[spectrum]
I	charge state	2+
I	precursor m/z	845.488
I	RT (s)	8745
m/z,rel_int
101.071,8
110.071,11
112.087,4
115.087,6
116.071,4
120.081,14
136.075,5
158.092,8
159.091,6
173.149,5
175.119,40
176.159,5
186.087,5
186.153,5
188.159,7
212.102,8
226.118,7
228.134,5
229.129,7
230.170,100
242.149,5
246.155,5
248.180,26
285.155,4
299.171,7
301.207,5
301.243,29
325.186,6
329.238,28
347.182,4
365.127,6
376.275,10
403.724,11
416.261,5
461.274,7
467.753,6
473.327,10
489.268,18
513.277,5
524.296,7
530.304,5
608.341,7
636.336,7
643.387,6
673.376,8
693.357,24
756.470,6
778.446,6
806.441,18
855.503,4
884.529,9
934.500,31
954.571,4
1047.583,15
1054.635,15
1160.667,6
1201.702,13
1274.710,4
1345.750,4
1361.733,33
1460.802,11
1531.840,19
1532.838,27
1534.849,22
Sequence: (tmt)-VC(cam)FGIQLLNAVAR - 99%
Mods: a TMT 6/10/11-plex tag on the N-terminus and carbamidomethylation on C2; Chemical formula: C73[13C]4H129N20[15N]O19S; Protein match: Monoglyceride lipase (Mgll, O35678); Protein positions: 207-219; Neutral mass: 1688.961 Da
Peak identities: 101.071 -> imm. Q, 112.087 -> imm. R-NH3, 120.081 -> imm. F, 158.092 -> y1-NH3, 175.119 -> y1, 186.087 -> internal-NA, 228.134 -> internal-LN, 229.129 -> y2-NH3, 230.170 -> cleaved tag, 242.149 -> internal-IQ, 246.155 -> y2, 285.155 -> internal-NAV, 299.171 -> internal-GIQ, 301.243 -> a1, 329.238 -> b1, 365.127 -> internal-C(cam)FG, 416.261 -> y4, 461.274 -> a2, 489.268 -> b2, 513.277 -> y5-NH3, 530.304 -> y5, 608.341 -> a3, 636.336 -> b3, 643.387 -> y6, 693.357 -> b4, 756.470 -> y7, 778.446 -> a5, 806.441 -> b5, 884.529 -> y8, 934.500 -> b6, 1047.583 -> b7, 1054.635 -> y10, 1160.667 -> b8, 1201.702 -> y11, 1274.710 -> b9, 1345.750 -> b10, 1361.733 -> y12

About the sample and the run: Source organism: Mus musculus. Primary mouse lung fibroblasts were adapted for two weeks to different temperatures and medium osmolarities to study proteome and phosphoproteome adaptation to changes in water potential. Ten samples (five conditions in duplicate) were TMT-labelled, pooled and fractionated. Sample details: material: primary lung fibroblasts; tmt channels: control, hypoosmotic, hyperosmotic, low temperature, high temperature (duplicates) mixed in one run. Proteins were digested with trypsin. Peptides were fragmented with HCD and the spectra were recorded on Q Exactive.